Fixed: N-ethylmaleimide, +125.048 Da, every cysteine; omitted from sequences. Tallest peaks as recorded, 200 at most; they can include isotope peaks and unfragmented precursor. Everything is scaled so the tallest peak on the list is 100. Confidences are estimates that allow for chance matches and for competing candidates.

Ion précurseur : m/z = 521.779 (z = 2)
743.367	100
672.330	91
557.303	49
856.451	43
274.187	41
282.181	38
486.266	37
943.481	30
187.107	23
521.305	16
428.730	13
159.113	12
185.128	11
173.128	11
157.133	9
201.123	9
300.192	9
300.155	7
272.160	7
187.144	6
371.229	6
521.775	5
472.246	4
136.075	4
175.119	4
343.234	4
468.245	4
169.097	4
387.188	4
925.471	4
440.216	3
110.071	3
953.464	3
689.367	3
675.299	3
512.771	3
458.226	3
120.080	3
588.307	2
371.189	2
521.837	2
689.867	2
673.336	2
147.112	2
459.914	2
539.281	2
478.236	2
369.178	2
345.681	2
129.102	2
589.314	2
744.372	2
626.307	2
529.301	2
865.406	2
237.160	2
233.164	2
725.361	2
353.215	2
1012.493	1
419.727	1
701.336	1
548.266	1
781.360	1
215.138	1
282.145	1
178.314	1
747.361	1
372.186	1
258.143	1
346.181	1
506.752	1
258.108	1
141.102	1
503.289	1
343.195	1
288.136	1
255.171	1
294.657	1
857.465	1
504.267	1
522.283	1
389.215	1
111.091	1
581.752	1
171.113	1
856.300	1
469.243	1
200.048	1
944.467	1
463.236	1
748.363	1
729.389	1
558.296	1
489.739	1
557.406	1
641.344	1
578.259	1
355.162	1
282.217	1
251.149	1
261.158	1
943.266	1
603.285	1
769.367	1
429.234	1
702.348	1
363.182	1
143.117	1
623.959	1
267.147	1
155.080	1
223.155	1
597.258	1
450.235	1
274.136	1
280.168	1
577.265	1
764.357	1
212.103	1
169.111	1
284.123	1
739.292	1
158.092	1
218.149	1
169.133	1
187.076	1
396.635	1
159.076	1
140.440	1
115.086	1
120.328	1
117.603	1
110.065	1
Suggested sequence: VSLADAPDVR
Posterior probability: 0.99
Modifications: none
Formula: C44H75N13O16
Calculated mass: 1041.5455 Da
Matched intensity: 74%
Matched peaks: 175.119 y1+, 274.187 y2+, 389.215 y3+, 486.266 y4+, 672.330 y6+, 743.367 y7+, 372.186 y7++, 856.451 y8+, 428.730 y8++, 943.481 y9+, 472.246 y9++, 187.107 b2+, 300.192 b3+, 371.229 b4+, 769.367 b8+, 158.092 y1-NH3+, 725.361 y7-H2O+, 363.182 y7-H2O++, 419.727 y8-H2O++, 925.471 y9-H2O+, 463.236 y9-H2O++, 169.097 b2-H2O+, 282.181 b3-H2O+, 353.215 b4-H2O+, 468.245 b5-H2O+, 539.281 b6-H2O+, 159.113 a2+, 343.234 a4+, 512.771 precursor-H2O++, 157.133 int LA-CO, 173.128 int SL-CO, 185.128 int LA, 201.123 int SL, 258.108 int ADA, 272.160 int SLA, 284.123 int DAP, 300.155 int LAD, 355.162 int ADAP, 371.189 int LADA, 387.188 int SLAD, 429.234 y8++ M+1, 673.336 y6+ M+1, 744.372 y7+ M+1

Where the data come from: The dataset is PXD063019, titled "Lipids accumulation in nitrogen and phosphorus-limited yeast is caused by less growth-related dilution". Organisms in this study: Yarrowia lipolytica and Rhodotorula toruloides. Protein cleavage by trypsin. Tandem mass spectra were obtained by HCD.